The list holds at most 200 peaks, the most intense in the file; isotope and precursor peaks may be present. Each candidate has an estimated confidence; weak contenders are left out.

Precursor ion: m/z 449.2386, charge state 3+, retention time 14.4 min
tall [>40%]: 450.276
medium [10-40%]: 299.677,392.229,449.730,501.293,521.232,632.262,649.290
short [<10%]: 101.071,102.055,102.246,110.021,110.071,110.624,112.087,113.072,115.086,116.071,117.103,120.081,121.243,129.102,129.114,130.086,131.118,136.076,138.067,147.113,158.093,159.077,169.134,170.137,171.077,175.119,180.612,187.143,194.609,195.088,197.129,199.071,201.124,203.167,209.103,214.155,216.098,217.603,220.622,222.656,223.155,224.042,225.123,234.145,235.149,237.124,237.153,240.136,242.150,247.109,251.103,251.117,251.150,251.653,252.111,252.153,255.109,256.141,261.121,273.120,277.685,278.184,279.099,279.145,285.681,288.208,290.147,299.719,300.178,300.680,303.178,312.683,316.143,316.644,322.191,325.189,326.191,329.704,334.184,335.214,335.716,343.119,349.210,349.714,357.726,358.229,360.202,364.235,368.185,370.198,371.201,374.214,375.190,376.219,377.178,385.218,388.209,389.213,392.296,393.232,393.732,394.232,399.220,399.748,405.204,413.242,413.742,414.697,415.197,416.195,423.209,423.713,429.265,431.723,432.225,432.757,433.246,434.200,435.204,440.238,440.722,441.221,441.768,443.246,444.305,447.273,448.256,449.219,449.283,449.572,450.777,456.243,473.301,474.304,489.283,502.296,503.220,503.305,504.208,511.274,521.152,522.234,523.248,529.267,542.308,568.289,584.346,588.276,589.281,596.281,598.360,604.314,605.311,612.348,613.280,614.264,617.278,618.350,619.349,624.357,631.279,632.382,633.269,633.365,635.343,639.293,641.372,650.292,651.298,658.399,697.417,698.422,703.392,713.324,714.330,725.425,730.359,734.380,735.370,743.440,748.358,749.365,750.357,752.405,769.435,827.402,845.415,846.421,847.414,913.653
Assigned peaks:
- y1, 175.119
- y2, 290.147
- y3, 377.178
- y4, 434.200
- y4^2+, 217.603
- y5, 521.232
- y5^2+, 261.121
- y6, 649.290
- y7, 748.358
- y8, 845.415
- y8^2+, 423.209
- b2, 251.150
- b3, 388.209
- b3^2+, 194.609
- b4, 501.293
- b5^2+, 299.677
- b6, 697.417
- b6^2+, 349.210
- b7^2+, 413.242
- y1-17, 158.093
- y2-17, 273.120
- y5-18, 503.220
- y5-17, 504.208
- y5-18^2+, 252.111
- y6-18, 631.279
- y6-17, 632.262
- y6-18^2+, 316.143
- y8-18, 827.402
- y8-17^2+, 414.697
- b3-18, 370.198
- a4, 473.301
- int PV-28, 169.134
- int PV, 197.129
- int QS, 216.098
- int PVQ, 325.189
- int IHL, 364.235
- int HLPV, 447.273
- imm Q, 101.071
- imm H, 110.071
- imm R-17, 112.087
- imm R, 129.114
- int PV-28 iso1, 170.137
- b2 iso1, 252.153
- b5^2+ iso1, 300.178
- b5^2+ iso2, 300.680
- y6-18^2+ iso1, 316.644
- int PVQ iso1, 326.191
- b6^2+ iso1, 349.714
- b3-18 iso1, 371.201
- b3 iso1, 389.213
- b7^2+ iso1, 413.742
- y8-17^2+ iso1, 415.197
- y8^2+ iso1, 423.713
- y4 iso1, 435.204
- a4 iso1, 474.304
- b4 iso1, 502.296
- y5 iso1, 522.234
- y6-17 iso1, 633.269
- y6 iso1, 650.292
- y6 iso2, 651.298
- b6 iso1, 698.422
- y7 iso1, 749.365
- y8 iso1, 846.421
Best hit: HIHLPVQSGSDR (99%)
Error: +3.1 ppm
Share of listed intensity explained: 46%
Backbone bonds with an ion: 10 of 11
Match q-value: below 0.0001
Species: Cellulophaga lytica
Precursor neutral mass: 1344.694 Da
Stretches of unproven order: H1-I2

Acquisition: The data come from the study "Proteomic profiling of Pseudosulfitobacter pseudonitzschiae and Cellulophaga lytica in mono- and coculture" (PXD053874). Species listed for the study: Cellulophaga lytica and Pseudosulfitobacter pseudonitzschiae. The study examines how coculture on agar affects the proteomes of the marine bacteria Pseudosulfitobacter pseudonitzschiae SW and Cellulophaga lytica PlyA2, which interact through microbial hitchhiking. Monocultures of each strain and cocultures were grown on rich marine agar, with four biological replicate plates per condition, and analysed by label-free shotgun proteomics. Peptides were produced with trypsin as the protease. Fragmentation was carried out by HCD, with Orbitrap Exploris 480 as the instrument.